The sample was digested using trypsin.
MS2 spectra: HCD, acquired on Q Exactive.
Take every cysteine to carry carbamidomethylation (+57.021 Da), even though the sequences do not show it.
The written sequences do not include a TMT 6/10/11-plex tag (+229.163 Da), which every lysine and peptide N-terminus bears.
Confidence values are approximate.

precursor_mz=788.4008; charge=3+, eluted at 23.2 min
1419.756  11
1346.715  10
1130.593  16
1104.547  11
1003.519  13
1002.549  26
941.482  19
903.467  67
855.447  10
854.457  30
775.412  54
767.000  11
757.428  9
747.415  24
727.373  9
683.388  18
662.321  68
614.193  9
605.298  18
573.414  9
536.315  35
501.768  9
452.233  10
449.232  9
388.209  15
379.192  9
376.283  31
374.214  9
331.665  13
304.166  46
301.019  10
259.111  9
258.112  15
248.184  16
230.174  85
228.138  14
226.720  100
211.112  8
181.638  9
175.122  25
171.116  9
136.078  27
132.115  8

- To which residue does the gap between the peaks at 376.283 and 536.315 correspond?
  Taking the difference yields 160.032, in agreement with cysteine (C) with carbamidomethylation, residue mass 160.031.

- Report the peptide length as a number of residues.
  16 residues in total.

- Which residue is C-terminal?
  K, that is, lysine.

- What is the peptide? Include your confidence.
  CSQGIQVQEYSGNFCK
Probability correct: 99%

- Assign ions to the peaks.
  230.174 -> tag ion, 662.321 -> b4, 903.467 -> b6, 775.412 -> b5, 536.315 -> y2, 376.283 -> y1, 854.457 -> y5, 136.078 -> imm Y, 1002.549 -> b7, 747.415 -> a5, 941.482 -> y6, 605.298 -> b3, 683.388 -> y3, 1130.593 -> b8, 258.112 -> int(QE), 228.138 -> int(QV), 1104.547 -> y7, 855.447 -> y5 M+1, 171.116 -> int(GI), 259.111 -> int(SGN), 449.232 -> a2